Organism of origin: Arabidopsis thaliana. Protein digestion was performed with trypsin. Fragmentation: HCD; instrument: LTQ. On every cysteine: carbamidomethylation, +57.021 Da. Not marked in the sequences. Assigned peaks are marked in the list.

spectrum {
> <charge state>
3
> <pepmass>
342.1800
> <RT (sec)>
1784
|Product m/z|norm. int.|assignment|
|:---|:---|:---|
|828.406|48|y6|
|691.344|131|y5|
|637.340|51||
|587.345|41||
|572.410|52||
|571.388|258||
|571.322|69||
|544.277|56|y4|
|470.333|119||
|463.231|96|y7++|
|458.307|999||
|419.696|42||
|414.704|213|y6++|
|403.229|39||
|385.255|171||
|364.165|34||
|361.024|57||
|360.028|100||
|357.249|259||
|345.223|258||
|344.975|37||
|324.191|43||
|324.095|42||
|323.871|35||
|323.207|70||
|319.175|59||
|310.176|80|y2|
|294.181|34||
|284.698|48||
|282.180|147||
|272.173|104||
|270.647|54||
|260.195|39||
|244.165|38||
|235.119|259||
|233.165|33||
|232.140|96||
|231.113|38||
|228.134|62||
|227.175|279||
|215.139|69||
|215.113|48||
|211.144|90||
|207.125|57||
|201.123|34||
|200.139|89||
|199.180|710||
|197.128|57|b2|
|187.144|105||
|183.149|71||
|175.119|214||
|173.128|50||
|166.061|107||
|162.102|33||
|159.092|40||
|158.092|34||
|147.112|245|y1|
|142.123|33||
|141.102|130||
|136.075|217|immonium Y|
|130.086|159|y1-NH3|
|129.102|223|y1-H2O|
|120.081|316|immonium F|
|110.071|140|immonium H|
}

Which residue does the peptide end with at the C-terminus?
Lysine [K].

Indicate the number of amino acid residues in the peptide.
8 residues.

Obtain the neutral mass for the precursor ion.
1023.518 Da, the result of (m/z minus 1.00728) times 3.

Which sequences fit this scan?
- VPHFSFYK	high, 99%

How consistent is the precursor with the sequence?
The deviation from the calculated m/z of 342.1799 is +0.4 ppm.

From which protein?
Thioredoxin-like protein CDSP32, chloroplastic (CDSP32, Q9SGS4), residues 150 to 157 (shared; other genes: 1).

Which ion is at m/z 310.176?
At m/z 310.176 the ion is y2, which denotes the last 2 residues (YK), charge 1+.